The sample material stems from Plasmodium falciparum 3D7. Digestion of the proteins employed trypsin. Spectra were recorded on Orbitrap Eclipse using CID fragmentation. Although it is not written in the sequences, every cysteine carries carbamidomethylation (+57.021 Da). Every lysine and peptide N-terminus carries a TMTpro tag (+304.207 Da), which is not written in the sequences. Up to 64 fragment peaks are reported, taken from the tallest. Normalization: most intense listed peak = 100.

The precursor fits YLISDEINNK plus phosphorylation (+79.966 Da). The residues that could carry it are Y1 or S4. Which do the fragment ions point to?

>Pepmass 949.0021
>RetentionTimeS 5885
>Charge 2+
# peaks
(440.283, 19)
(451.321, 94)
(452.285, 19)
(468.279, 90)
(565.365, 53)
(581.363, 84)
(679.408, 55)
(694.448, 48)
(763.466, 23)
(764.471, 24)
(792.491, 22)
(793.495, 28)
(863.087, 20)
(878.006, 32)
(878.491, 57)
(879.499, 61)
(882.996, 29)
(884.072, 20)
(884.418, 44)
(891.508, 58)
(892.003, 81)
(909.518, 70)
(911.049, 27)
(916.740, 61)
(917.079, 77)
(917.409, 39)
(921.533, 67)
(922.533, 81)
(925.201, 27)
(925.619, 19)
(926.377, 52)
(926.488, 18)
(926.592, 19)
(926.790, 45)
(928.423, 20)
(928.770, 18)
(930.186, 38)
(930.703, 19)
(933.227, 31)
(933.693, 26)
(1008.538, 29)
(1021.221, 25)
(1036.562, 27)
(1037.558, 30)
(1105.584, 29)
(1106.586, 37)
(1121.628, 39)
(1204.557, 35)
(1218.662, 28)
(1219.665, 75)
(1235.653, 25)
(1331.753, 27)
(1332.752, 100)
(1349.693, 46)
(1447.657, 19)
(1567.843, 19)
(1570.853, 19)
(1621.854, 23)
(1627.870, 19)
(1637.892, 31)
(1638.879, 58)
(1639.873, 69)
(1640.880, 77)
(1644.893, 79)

Looking at b(1) at 468.279, b(2) at 581.363 and b(3) at 694.448, the match is with S4, not with Y1. Modification site S4, peptide YLIS[+79.9663]DEINNK.

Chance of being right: 99%
Fragment matches: 451.321 (y(1)); 468.279 (b(1)); 581.363 (b(2)); 921.533 (y(5)); 879.499 (b(5)-H3PO4 isotope); 878.491 (b(5)-H3PO4); 679.408 (y(3)); 565.365 (y(2)); 694.448 (b(3)); 1106.586 (y(7)-H3PO4 isotope); 1037.558 (y(6) isotope); 1105.584 (y(7)-H3PO4); 1218.662 (y(8)-H3PO4); 1036.562 (y(6)); 1331.753 (y(9)-H3PO4); 763.466 (b(4)-H3PO4); 792.491 (y(4)); 440.283 (a(1))